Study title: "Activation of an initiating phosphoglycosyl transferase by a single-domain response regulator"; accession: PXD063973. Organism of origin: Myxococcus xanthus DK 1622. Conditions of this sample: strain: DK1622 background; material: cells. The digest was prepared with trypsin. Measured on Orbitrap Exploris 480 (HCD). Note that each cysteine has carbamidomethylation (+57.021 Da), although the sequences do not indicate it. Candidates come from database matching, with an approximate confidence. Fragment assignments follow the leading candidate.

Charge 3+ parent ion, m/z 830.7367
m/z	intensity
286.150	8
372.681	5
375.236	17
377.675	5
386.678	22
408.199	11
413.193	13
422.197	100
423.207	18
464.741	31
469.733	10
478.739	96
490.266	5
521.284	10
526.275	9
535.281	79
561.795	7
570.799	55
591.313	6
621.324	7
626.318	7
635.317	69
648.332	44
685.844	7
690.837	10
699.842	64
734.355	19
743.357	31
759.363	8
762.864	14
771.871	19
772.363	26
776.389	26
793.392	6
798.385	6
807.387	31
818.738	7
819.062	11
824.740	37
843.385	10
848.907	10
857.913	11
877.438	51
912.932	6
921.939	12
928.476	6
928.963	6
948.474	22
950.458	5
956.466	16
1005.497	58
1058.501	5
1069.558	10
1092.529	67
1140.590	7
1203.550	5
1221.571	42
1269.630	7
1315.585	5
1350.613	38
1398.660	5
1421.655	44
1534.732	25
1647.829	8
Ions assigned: 375.236 (y3 +SLR), 490.266 (y4 +D), 591.313 (y5 +T), 648.332 (y6 +G), 776.389 (y7 +Q), 877.438 (y8 +T), 948.474 (y9 +A), 1005.497 (y10 +G), 1092.529 (y11 +S), 1221.571 (y12 +E), 1350.613 (y13 +E), 1421.655 (y14 +A), 1534.732 (y15 +L), 1647.829 (y16 +I), 286.150 (b2 +ER), 423.207 (b3 +H), 386.678 (b6++ +PDH), 843.385 (b7 +A), 422.197 (b7++), 956.466 (b8 +I), 478.739 (b8++), 1069.558 (b9 +L), 535.281 (b9++), 1140.590 (b10 +A), 570.799 (b10++), 1269.630 (b11 +E), 635.317 (b11++), 699.842 (b12++ +E), 743.357 (b13++ +S), 771.871 (b14++ +G), 807.387 (b15++ +A), 857.913 (b16++ +T), 921.939 (b17++ +Q), 950.458 (b18++ +G), 759.363 (y7-NH3), 1203.550 (y12-H2O), 377.675 (b6-H2O++), 413.193 (b7-H2O++), 469.733 (b8-H2O++), 526.275 (b9-H2O++), 561.795 (b10-H2O++), 626.318 (b11-H2O++), 690.837 (b12-H2O++), 734.355 (b13-H2O++), 762.864 (b14-H2O++), 798.385 (b15-H2O++), 848.907 (b16-H2O++), 912.932 (b17-H2O++), 928.476 (a8), 824.740 (precursor-H2O+++)
First choice: ERHPDHAILAEESGATQGTDSLR (prob. 99%)
Chemical formula: C102H164N34O39; Monoisotopic mass: 2489.1895 Da; Error: -0.5 ppm; Matched intensity: 90%; Backbone bonds with an ion: 17 of 22; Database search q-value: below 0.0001; Protein's organism: Myxococcus xanthus